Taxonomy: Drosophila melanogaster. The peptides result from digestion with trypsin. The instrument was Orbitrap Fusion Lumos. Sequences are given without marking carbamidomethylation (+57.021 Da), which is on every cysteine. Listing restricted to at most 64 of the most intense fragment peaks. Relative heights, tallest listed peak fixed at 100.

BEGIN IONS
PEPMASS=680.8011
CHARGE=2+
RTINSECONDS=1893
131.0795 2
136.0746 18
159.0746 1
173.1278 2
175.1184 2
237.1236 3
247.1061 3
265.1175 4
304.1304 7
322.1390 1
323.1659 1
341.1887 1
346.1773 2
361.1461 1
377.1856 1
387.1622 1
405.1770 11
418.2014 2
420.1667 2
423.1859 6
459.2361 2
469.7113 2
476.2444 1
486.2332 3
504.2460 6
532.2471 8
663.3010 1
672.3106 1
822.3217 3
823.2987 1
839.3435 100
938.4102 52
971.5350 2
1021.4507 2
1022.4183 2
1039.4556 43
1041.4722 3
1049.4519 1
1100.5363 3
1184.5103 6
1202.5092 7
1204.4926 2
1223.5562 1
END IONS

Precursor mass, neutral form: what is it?
It is 1359.588 Da, since (m/z − 1.00728) × 2 gives that value.

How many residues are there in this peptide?
Number of residues: 11.

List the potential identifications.
1. GTYTVCFNNER 99%

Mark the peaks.
175.1184,y1
418.2014,y3
532.2471,y4
839.3435,y6
938.4102,y7
469.7113,y7(2+)
1039.4556,y8
1202.5092,y9
159.0746,b2
322.1390,b3
423.1859,b4
822.3217,y6-17
1021.4507,y8-18
1022.4183,y8-17
1184.5103,y9-18
304.1304,b3-18
405.1770,b4-18
504.2460,b5-18
131.0795,a2
237.1236,internal-TY-28
247.1061,internal-TY-18
265.1175,internal-TY
136.0746,immonium Y

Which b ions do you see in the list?
b2, b3 and b4.

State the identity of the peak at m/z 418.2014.
The ion y3 accounts for m/z 418.2014: the last 3 residues (NER), charge 1+.

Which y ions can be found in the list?
y1, y3, y4, y6, y7, y8 and y9.

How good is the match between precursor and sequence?
The error is -0.1 ppm relative to the theoretical m/z of 680.8012.